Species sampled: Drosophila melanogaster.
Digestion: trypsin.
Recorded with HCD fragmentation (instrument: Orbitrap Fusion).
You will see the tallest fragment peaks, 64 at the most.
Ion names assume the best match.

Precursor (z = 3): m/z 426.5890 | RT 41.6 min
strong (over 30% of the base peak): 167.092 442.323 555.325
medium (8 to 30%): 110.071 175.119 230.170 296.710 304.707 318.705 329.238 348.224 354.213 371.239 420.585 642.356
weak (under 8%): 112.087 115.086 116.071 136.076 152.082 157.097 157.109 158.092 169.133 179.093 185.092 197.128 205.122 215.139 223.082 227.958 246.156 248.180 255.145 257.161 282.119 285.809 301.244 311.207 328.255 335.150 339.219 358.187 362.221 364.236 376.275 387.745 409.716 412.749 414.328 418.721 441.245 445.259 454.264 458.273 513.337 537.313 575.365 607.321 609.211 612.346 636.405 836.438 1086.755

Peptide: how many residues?
9 residues in total.

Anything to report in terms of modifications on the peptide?
Yes, list a TMT 6/10/11-plex tag on the N-terminus and carbamidomethylation on H3.

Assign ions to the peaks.
imm(H): 110.071
imm(R-NH3): 112.087
internal-SP-CO: 157.097
y1-H2O: 157.109
y1-NH3: 158.092
internal-PV-CO: 169.133
y1: 175.119
internal-SP: 185.092
internal-PV: 197.128
cleaved tag: 230.170
y2-NH3: 257.161
internal-H[Carbamidomethyl]S: 282.119
a1: 301.244
b3++: 318.705
b1: 329.238
y3-NH3: 354.213
b4++: 362.221
y3: 371.239
y7-H2O++: 409.716
a2: 414.328
y7++: 418.721
prec-H2O+++: 420.585
y4-NH3: 441.245
b2: 442.323
b6-H2O++: 445.259
b6++: 454.264
y4: 458.273
y5-H2O: 537.313
y5: 555.325
b3: 636.405
y6: 642.356
y7: 836.438

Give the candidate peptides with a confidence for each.
[TMT6plex]-VIH[Carbamidomethyl]SPSPVR
Assignment confidence: 90%
Other contenders: -

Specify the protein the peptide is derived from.
Uncharacterized protein CG45076 (CG45076, C0HK92), residues 76 to 84.

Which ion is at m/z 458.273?
What appears at m/z 458.273 is y4, namely the last 4 residues (SPVR), charge 1+.

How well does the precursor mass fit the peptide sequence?
The calculated value is m/z 426.5891, and the resulting error is -0.2 ppm.

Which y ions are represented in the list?
y1, y3, y4, y5, y6 and y7.